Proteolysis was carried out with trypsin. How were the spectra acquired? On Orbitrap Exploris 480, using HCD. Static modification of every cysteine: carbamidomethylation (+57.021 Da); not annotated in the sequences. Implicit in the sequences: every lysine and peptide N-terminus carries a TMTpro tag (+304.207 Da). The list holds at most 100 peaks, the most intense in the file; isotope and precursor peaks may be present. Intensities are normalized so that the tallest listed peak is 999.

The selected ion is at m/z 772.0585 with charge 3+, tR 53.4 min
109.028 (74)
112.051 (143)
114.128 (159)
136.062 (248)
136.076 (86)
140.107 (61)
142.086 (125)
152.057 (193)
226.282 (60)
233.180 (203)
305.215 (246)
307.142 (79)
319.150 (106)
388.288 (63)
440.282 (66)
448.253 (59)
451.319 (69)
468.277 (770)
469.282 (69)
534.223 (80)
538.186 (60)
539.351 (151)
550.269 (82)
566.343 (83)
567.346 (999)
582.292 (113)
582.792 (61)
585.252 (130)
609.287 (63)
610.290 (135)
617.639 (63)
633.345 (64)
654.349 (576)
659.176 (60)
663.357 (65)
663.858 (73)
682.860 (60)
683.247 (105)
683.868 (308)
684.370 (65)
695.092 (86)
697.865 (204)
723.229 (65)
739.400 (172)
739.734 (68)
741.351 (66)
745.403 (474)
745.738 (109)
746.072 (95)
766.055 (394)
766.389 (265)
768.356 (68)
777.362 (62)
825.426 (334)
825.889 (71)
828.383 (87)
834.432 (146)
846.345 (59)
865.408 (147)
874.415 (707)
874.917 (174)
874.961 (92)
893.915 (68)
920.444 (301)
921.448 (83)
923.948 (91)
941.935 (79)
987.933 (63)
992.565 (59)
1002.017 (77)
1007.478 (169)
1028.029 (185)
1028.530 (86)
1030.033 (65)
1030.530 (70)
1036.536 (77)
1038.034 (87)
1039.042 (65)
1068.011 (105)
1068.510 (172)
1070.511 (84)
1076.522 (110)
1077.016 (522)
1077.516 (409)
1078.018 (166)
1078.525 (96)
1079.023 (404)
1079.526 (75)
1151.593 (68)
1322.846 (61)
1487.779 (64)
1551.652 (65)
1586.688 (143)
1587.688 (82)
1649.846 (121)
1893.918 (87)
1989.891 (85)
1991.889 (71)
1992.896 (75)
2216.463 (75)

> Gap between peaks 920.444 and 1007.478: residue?
gap=87.034; residue=serine (S); residue mass=87.032

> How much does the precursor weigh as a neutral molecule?
2313.154 Da [(m/z − 1.00728) × 3].

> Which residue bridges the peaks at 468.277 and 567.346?
A gap of 99.069 fits valine (V), residue mass 99.068.

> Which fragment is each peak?
451.319: y1 +K; 920.444: y4 +PY[+79.9663]E; 1007.478: y5 +S; 582.292: y6(2+) +R; 777.362: y10(2+); 825.889: y11(2+) +P; 874.415: y12(2+) +P; 923.948: y13(2+) +V; 468.277: b1 +Y; 567.346: b2 +V; 1151.593: b8; 654.349: b9(2+) +R; 697.865: b10(2+) +S; 768.356: y10-18(2+); 865.408: y12-18(2+); 440.282: a1; 539.351: a2; 739.400: precursor-98(3+); 766.055: precursor-18(3+); 585.252: int(PPSSTD); 136.076: immonium Y; 305.215: intact tag; 469.282: b1 M+1; 582.792: y6(2+) M+1; 739.734: precursor-98(3+) M+1; 766.389: precursor-18(3+) M+1; 874.917: y12(2+) M+1; 921.448: y4 M+1

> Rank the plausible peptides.
YVPPSSTDRSPY[+79.9663]EK
Confidence: firm

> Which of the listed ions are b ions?
b1, b2, b8, b9 and b10.

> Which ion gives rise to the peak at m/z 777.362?
Ion y10(2+) is the peak at m/z 777.362: the last 10 residues (SSTDRSPYEK), charge 2+.

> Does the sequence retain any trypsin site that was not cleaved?
Yes: after R9 (1 in all).